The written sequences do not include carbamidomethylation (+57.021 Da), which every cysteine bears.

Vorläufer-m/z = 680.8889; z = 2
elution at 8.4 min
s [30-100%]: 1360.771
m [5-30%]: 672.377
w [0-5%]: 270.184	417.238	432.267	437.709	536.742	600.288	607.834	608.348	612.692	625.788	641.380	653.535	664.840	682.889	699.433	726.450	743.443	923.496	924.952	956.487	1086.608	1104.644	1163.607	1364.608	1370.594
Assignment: RFKPTLSQQQK (confidence 0.60)
Ions assigned:
b3 +RFK 432.267
b6 +PTL 743.443
b9 +SQQ 1086.608
b10++ +Q 607.834
p-NH3++ 672.377
p 1360.771

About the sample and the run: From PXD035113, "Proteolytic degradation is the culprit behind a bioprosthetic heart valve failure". This sample is of Homo sapiens origin. Peptides were generated by digestion with trypsin. Instrument of acquisition: maXis.